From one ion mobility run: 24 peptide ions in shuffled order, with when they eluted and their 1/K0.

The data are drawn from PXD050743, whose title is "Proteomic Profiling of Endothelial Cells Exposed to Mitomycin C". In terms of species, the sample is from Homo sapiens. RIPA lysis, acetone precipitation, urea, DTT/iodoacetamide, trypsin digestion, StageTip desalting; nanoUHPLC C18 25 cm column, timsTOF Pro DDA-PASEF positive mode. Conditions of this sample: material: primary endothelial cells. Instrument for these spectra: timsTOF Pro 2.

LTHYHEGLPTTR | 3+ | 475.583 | 11.0 min | 0.767
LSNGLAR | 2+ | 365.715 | 8.6 min | 0.726
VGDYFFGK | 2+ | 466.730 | 29.5 min | 0.788
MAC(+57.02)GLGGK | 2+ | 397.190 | 8.8 min | 0.751
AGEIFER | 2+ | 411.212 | 15.1 min | 0.739
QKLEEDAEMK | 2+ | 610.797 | 8.9 min | 0.922
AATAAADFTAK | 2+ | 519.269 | 13.2 min | 0.832
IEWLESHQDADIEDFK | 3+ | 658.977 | 39.5 min | 0.863
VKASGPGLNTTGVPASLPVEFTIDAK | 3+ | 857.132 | 51.7 min | 0.950
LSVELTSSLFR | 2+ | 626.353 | 50.0 min | 0.913
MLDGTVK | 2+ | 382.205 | 11.7 min | 0.729
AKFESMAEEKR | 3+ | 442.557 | 8.5 min | 0.749
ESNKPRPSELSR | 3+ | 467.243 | 5.3 min | 0.775
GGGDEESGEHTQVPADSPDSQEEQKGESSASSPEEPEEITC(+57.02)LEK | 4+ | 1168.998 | 24.6 min | 1.019
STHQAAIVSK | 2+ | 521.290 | 6.7 min | 0.834
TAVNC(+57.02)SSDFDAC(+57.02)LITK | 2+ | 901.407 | 32.2 min | 1.086
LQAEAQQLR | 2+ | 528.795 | 11.5 min | 0.847
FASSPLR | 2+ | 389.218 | 14.4 min | 0.726
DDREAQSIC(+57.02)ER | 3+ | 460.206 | 7.8 min | 0.745
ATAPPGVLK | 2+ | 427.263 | 14.9 min | 0.755
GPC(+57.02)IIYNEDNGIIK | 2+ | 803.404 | 34.0 min | 1.055
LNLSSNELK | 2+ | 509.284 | 20.2 min | 0.839
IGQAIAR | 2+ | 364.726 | 9.0 min | 0.724
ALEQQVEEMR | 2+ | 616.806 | 19.3 min | 0.925